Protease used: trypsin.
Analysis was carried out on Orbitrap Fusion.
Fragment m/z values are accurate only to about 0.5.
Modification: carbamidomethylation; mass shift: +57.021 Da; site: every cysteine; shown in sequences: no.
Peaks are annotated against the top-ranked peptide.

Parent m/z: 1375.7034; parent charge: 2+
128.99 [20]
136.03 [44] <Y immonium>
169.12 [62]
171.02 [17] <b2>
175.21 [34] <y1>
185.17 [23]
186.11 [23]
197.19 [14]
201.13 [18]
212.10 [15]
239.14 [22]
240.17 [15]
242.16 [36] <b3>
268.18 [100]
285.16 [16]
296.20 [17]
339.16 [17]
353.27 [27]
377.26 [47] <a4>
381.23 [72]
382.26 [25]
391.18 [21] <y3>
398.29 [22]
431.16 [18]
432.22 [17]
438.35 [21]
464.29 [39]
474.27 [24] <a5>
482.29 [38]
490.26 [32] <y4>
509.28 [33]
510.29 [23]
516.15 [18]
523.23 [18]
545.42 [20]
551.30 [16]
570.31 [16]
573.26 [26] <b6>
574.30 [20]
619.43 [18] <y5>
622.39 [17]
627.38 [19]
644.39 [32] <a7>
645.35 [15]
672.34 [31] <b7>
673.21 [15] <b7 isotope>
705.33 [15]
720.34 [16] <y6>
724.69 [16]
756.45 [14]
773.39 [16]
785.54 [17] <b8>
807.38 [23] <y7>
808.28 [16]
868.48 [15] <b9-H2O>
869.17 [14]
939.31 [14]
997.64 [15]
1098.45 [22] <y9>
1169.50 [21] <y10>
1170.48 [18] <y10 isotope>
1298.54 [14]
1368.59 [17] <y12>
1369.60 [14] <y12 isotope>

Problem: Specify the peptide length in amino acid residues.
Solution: A total of 26 residues.

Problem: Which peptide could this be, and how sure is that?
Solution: LGAYPAVLTPNSVVAQAYQSTEVSER
Conf.: 0.99

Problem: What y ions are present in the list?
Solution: y1, y3, y4, y5, y6, y7, y9, y10 and y12.